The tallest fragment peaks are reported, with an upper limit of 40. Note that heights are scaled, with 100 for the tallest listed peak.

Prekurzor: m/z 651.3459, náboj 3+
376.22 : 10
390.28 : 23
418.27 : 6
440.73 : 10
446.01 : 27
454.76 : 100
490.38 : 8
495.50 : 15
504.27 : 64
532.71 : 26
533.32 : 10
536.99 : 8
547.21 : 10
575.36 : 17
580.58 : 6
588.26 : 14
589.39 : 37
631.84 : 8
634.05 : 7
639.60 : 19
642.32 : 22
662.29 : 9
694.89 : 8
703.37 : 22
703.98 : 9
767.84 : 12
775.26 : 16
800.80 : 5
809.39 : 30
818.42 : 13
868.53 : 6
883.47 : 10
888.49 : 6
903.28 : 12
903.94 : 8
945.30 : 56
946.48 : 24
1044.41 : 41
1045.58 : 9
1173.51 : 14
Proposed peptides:
1. RAAAASNHEVGLLDETVAK | 99%
Mass error: +1.8 ppm | Intensity explained: 73% | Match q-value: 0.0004
Fragment matches: 454.76 is b9++; 504.27 is b10++; 945.30 is y9+; 1044.41 is y10+; 589.39 is b12++; 809.39 is b16-H2O++; 532.71 is b11++; 946.48 is y9+ isotope; 390.28 is b8++; 642.32 is b7+; 703.37 is b14++; 775.26 is y7+; 1173.51 is y11+; 818.42 is b16++ or y16-H2O++; 903.28 is b18++; 767.84 is b15++; 547.21 is y5+; 1045.58 is y10+ isotope; 662.29 is y6+; 888.49 is y8+; 418.27 is y4+

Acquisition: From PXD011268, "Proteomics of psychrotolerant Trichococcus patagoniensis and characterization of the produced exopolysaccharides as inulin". Sampled organism(s): Trichococcus patagoniensis. Conditions of this sample: strain: DSM 18806T; material: cells; treatment: growth at 30 °C; extract: French press lysate, in-gel tryptic digest; fraction: gel slice b. Proteins were cut into peptides with trypsin. Peptides were fragmented with CID and the spectra were recorded on LTQ Orbitrap. Fragment tolerance: 0.5 m/z.